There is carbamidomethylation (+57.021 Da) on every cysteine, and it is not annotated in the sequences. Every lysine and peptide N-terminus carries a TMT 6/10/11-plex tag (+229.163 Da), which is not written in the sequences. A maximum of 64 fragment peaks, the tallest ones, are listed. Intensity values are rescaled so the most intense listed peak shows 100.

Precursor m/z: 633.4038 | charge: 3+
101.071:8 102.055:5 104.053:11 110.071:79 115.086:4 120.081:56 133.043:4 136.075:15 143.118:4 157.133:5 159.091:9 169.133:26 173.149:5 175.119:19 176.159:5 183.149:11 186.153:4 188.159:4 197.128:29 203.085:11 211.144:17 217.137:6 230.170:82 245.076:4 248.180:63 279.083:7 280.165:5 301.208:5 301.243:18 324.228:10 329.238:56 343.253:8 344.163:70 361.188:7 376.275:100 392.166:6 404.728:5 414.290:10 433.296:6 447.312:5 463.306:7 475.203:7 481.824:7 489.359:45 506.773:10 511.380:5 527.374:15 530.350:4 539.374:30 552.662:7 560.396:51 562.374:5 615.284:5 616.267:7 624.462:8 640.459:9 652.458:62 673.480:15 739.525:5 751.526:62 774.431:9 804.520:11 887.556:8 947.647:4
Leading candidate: VPIIVPVM(+15.99)MLAIK [90%]; or VPIIVPVMM(+15.99)LAIK [5%]
PTMs: oxidation on M8
Molecular formula: C84[13C]8H162N16[15N]2O19S2
Calculated mass: 1897.1914 Da
Precursor error: -1.0 ppm
Cleavages seen: 10 of 12
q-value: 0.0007
Assigned peaks (first sequence): 104.053 M immonium | 230.170 tag ion | 301.243 a1 | 324.228 int PII | 329.238 b1 | 344.163 int PVM(+15.99) | 376.275 y1 | 392.166 int M(+15.99)ML | 475.203 int PVM(+15.99)M | 489.359 y2 | 511.380 a3 | 539.374 b3 | 560.396 y3 | 624.462 a4 | 652.458 b4 | 673.480 y4 | 751.526 b5 | 804.520 y5 | 887.556 y6-CH4SO | 947.647 b7

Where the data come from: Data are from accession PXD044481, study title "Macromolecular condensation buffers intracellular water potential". Sample origin: Mus musculus. Experimental condition: material: primary lung fibroblasts; tmt channels: control, hypoosmotic, hyperosmotic, low temperature, high temperature (duplicates) mixed in one run. The protein sample was treated with trypsin for digestion. MS instrument: Q Exactive | fragmentation: HCD.